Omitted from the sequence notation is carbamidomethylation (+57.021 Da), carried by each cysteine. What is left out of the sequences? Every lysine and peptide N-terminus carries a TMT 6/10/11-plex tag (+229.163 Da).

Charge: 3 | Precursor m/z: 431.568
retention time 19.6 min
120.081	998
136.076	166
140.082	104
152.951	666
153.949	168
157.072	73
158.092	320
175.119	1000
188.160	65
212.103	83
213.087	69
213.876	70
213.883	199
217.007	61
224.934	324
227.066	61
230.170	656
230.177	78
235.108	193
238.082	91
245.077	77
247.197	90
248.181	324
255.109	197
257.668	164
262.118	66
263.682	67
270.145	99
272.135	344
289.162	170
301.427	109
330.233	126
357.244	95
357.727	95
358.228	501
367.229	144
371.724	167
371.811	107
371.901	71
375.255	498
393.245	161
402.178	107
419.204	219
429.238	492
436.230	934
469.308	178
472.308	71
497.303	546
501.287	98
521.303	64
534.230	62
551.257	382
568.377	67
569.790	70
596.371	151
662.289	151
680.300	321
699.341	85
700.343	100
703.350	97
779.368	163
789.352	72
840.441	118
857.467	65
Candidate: QRVEDFNR
ID confidence: high, 99%
Modifications: only the fixed ones | Intensity explained: 60% | Backbone bonds with an ion: 7 of 7 | Protein: Protein FAM32A (Fam32a, Q9CR80) | Residues: 87-94 | Measured neutral mass: 1291.682 Da
Peak labels:
175.119 → y1
120.081 → imm(F)
436.230 → y3
230.170 → whole tag
497.303 → b2-NH3
358.228 → b1
429.238 → b5(2+)
551.257 → y4
272.135 → y2-NH3
680.300 → y5
158.092 → y1-NH3
419.204 → y3-NH3
289.162 → y2
371.724 → b4(2+)
257.668 → b2(2+)
779.368 → y6
662.289 → y5-H2O
596.371 → b3-NH3
330.233 → a1
840.441 → b5-NH3
245.077 → int(ED)
262.118 → int(FN)
857.467 → b5
534.230 → y4-NH3
227.066 → int(ED-H2O)

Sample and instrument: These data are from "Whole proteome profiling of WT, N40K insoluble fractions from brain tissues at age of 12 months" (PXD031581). The sample was sourced from Mus musculus. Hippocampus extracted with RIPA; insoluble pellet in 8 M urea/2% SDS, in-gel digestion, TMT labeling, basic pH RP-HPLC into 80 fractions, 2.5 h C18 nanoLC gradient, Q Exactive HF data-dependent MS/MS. Recorded for this sample: run type: fraction series; material: hippocampus; time: 12 months of age; extract: RIPA-insoluble fraction (8 M urea, 2% SDS); tmt mix: wild type and N40K transgenic; fraction: 28. Proteins were cut into peptides with trypsin. Acquired on Q Exactive HF with HCD.